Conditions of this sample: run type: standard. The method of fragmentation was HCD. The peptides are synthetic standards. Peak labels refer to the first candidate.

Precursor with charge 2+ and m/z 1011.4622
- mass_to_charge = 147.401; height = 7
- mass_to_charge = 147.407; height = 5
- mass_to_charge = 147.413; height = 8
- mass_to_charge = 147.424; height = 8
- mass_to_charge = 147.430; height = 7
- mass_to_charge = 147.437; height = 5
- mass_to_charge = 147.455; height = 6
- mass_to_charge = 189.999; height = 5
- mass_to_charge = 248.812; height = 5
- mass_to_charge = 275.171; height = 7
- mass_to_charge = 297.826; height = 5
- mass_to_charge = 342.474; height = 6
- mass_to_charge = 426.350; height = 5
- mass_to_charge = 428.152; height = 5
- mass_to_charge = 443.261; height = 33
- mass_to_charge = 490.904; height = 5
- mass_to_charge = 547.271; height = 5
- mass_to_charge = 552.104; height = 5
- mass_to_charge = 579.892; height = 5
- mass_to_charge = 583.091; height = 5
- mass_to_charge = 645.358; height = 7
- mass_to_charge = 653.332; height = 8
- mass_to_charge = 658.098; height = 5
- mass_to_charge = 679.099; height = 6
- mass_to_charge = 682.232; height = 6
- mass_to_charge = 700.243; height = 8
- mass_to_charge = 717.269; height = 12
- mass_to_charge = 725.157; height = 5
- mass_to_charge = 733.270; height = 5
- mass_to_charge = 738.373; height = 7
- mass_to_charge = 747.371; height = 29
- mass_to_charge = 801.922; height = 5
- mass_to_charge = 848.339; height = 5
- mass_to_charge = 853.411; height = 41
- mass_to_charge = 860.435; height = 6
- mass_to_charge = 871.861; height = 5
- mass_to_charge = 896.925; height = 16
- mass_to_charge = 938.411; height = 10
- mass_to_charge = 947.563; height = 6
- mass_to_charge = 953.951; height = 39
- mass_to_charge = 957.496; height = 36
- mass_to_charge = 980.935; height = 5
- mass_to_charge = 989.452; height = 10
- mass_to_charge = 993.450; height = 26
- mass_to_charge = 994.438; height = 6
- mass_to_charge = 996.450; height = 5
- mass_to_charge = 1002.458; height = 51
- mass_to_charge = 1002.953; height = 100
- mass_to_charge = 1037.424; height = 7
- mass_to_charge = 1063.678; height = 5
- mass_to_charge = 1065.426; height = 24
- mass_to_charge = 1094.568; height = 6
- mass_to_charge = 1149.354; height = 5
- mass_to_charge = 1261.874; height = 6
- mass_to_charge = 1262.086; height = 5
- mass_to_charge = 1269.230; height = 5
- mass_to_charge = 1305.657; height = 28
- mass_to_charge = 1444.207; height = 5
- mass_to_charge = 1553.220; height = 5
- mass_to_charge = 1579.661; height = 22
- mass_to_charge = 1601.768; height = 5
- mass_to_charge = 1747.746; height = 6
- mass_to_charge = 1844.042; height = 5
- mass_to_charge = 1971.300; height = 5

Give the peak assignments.
275.17 is y2 +QK, 443.26 is y4 +PA, 645.36 is y6 +TT, 957.50 is y9 +PSQ, 1094.57 is y10 +H, 1305.66 is y12 +PN, 653.33 is y12²⁺, 747.37 is y14²⁺ +ST, 853.41 is y16²⁺ +PD, 896.93 is y17²⁺ +S, 953.95 is y18²⁺ +N, 717.27 is b7, 1065.43 is b10 +PNH, 1579.66 is b15, 1747.75 is b17 +PA, 938.41 is b18²⁺ +Q, 738.37 is y14-H2O²⁺, 700.24 is b7-NH3, 1037.42 is a10, 1002.46 is precursor-H2O²⁺, 1002.95 is precursor-NH3²⁺

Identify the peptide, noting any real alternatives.
DNSPDSTPNHPSQTTPAQK, 0.99